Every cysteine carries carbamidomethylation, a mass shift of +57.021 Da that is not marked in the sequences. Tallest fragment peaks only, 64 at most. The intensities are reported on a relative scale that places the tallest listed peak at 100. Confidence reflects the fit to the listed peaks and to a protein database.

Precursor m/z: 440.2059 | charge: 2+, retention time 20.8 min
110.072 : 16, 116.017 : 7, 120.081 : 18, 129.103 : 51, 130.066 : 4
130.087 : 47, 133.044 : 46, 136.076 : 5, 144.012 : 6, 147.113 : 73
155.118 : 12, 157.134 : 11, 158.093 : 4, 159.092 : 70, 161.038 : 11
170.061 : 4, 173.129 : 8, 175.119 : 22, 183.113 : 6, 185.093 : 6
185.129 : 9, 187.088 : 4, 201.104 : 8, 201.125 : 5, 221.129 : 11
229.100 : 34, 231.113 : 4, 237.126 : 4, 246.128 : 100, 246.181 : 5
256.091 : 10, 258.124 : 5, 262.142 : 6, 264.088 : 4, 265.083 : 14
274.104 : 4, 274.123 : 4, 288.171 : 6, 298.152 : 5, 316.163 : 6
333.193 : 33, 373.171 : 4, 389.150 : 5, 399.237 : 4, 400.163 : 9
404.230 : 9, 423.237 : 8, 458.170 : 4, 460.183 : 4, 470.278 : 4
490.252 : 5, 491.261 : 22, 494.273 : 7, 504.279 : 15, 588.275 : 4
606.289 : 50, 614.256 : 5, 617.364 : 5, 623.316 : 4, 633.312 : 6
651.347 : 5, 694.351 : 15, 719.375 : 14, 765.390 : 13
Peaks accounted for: y1 at 147.113 | y2 at 333.193 | y3 at 404.230 | y4 at 491.261 | y5 at 606.289 | y6 at 719.375 | b2 at 274.123 | b3 at 389.150 | y1-H2O at 129.103 | y1-NH3 at 130.087 | y2-NH3 at 316.163 | y5-H2O at 588.275 | b4-H2O at 458.170 | a1 at 133.044 | a2 at 246.128 | int(DSA-H2O) at 256.091 | int(AW) at 258.124 | int(DSA) at 274.104 | int(DSAW) at 460.183 | immonium W at 159.092
Possible identities: {"CLDSAWK": "99%"}
Formula: C38H58N10O12S | Theoretical neutral mass: 878.3956 Da | Precursor error: +1.8 ppm | Explained intensity: 60% | Backbone bonds with an ion: 6 of 6 | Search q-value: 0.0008 | Peptide ends: one end was not made by the enzyme

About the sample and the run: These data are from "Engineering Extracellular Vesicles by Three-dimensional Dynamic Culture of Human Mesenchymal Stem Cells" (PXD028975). The origin of the sample is Homo sapiens. Sample conditions: strain: primary bone marrow mesenchymal stem cells; material: extracellular vesicles from conditioned medium; treatment: 3D dynamic aggregate culture; medium: alpha-MEM with 10% EV-depleted fetal bovine serum; extract: PEG precipitation, S-trap digest, high pH reversed-phase fractionation. Digestion was done with trypsin. MS/MS acquired on Q Exactive HF.